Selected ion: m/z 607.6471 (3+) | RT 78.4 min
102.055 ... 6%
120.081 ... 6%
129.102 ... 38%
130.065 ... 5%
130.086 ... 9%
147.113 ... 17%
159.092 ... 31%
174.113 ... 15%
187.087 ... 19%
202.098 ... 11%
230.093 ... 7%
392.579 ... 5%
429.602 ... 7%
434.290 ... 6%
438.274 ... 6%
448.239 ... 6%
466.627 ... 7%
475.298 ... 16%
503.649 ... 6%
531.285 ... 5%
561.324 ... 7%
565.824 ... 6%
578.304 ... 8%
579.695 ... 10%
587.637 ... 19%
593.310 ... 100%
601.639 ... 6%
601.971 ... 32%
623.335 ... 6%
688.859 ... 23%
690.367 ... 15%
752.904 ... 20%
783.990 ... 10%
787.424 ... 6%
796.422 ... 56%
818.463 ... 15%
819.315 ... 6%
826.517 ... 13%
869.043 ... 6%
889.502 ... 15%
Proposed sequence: (carb)-WSKMDQLAKELTAEK
Est. probability: 85%
Modified residues: carbamylation on the N-terminus; Intensity explained: 55%; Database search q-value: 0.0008; Source protein: Chromogranin-A (CHGA, P10645); Location: 342-356; Observed mass: 1819.919 Da; Order not shown by the fragments: Q6-L7, T12-E14
Assigned peaks:
- y14²⁺, 796.42
- y1-H2O, 129.10
- precursor-NH3³⁺, 601.97
- immonium W, 159.09
- y12²⁺, 688.86
- y13²⁺, 752.90
- y1, 147.11
- y7, 818.46
- y6, 690.37
- y8, 889.50
- a1, 202.10
- y1-NH3, 130.09
- b1, 230.09
- y5, 561.32
- immonium E, 102.06
- precursor-H2O³⁺, 601.64
- y10²⁺, 565.82
- y11²⁺, 623.34
- y14-H2O²⁺, 787.42
- y4, 448.24
- y14³⁺, 531.29

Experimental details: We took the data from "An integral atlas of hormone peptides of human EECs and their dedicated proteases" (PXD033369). The sample was taken from Homo sapiens. Digestion of the proteins employed trypsin. For these measurements the instrument was Orbitrap Exploris 480.